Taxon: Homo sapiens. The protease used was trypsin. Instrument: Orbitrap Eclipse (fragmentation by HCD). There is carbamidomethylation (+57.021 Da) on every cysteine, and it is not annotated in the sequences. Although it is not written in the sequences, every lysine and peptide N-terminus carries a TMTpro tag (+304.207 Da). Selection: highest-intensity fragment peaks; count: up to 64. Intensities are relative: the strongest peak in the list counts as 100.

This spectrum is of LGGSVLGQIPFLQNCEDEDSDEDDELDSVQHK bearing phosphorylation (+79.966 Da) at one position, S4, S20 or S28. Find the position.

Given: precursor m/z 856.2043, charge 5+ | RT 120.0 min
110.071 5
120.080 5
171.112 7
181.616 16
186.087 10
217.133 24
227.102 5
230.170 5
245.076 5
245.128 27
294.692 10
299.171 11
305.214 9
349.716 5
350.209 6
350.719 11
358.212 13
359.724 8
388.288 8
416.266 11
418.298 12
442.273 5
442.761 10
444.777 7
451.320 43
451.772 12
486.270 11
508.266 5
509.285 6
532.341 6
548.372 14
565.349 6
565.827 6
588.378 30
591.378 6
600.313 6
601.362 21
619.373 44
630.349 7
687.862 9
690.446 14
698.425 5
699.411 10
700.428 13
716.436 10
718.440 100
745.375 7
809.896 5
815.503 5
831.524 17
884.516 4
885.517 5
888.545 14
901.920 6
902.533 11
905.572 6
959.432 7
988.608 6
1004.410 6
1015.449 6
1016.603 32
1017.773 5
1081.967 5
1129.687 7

Site assignment: S20 (LGGSVLGQIPFLQNCEDEDS(+79.97)DEDDELDSVQHK). Take y5^2+ at 451.772, y9^2+ at 687.862 and y5 at 902.533: this evidence fits S20 and not S28. The evidence from b4 at 619.373, b5 at 718.440 and b8 at 1016.603 fits S20 and not S4.

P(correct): 99%
Peak assignments: 110.071 [immonium H]; 120.080 [immonium F]; 171.112 [internal LG]; 186.087 [internal GQ]; 217.133 [internal PF-CO]; 245.076 [internal ED]; 245.128 [internal PF]; 294.692 [y2^2+]; 299.171 [internal LGQ]; 305.214 [intact tag]; 350.209 [y3-NH3^2+]; 358.212 [internal IPF]; 418.298 [b1]; 451.320 [y1]; 451.772 [y5^2+]; 486.270 [internal QIPF]; 509.285 [y6^2+]; 532.341 [b3]; 565.827 [y7^2+]; 588.378 [y2]; 591.378 [a4]; 600.313 [internal PFLQN]; 601.362 [b4-H2O]; 619.373 [b4]; 630.349 [y8^2+]; 687.862 [y9^2+]; 690.446 [a5]; 698.425 [y3-H2O]; 699.411 [y3-NH3]; 700.428 [b5-H2O]; 716.436 [y3]; 718.440 [b5]; 745.375 [y10^2+]; 809.896 [y11^2+]; 815.503 [y4]; 831.524 [b6]; 885.517 [y5-NH3]; 888.545 [b7]; 901.920 [y13-H3PO4^2+]; 902.533 [y5]; 959.432 [y14-H3PO4^2+]; 988.608 [a8]; 1016.603 [b8]; 1129.687 [b9]